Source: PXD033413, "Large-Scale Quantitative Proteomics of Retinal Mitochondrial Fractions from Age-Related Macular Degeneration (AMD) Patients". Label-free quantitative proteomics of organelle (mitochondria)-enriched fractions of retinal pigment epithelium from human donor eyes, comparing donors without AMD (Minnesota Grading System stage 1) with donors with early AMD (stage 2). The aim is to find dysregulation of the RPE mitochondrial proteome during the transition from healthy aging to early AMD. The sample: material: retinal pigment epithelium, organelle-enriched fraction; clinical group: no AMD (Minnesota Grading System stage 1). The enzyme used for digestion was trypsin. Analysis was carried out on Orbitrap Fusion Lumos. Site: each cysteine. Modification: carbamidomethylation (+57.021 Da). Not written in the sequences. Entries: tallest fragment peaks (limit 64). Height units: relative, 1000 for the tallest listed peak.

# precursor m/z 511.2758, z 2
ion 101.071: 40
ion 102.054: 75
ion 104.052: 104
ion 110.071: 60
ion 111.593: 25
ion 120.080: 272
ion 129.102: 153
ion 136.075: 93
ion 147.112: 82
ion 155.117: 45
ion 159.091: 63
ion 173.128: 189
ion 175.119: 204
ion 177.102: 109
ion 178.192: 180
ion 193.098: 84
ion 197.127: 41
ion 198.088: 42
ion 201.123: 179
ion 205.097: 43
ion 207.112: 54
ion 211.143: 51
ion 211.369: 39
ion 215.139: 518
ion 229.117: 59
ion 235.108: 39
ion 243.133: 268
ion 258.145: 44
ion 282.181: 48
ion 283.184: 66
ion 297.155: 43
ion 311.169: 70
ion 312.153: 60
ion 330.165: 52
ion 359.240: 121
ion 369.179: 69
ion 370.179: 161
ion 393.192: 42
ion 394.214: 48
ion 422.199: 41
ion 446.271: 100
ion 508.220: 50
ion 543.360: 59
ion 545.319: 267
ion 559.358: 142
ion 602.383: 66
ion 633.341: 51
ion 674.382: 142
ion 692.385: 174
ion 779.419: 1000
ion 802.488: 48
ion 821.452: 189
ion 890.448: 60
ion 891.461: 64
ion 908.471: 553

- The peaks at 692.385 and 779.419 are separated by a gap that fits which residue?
  The peaks are 87.034 apart, matching serine (S) with residue mass 87.032.

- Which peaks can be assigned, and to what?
  * 175.119 = y1 +R
* 359.240 = y3 +AL
* 545.319 = y4 +W
* 692.385 = y5 +F
* 779.419 = y6 +S
* 243.133 = b2 +LE
* 330.165 = b3 +S
* 890.448 = y7-H2O
* 312.153 = b3-H2O
* 215.139 = a2
* 207.112 = int. SF-CO
* 235.108 = int. SF
* 102.054 = imm(E)
* 120.080 = imm(F)
* 159.091 = imm(W)

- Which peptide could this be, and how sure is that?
  LESFWALR 99%

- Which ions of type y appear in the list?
  y1, y3, y4, y5 and y6.